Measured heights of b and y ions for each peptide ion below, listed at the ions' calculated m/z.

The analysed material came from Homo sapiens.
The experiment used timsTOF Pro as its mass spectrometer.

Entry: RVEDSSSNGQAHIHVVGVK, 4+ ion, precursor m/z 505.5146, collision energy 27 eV
638.398|100 [y6],
888.541|75 [y8],
674.310|69 [b6],
572.833|67 [y11 2+],
629.854|67 [y12 2+],
500.246|66 [b4],
587.278|59 [b5],
466.707|51 [b9 2+],
303.203|42 [y3],
480.293|42 [y9 2+],
751.482|31 [y7],
673.370|29 [y13 2+],
634.784|28 [b12 2+],
761.342|24 [b7],
385.219|24 [b3],
501.340|21 [y5],
959.578|20 [y9]

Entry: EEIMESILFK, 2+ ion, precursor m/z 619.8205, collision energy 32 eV
372.177|100 [b3],
736.424|93 [y6],
980.549|84 [y8],
407.265|49 [y3],
867.464|48 [y7],
607.381|40 [y5],
259.092|33 [b2],
294.181|28 [y2],
520.349|28 [y4],
832.376|13 [b7]

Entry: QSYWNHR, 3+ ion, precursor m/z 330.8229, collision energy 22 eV
312.178|100 [y2],
612.300|93 [y4],
388.185|53 [y5 2+],
431.701|43 [y6 2+],
426.221|39 [y3],
775.363|26 [y5]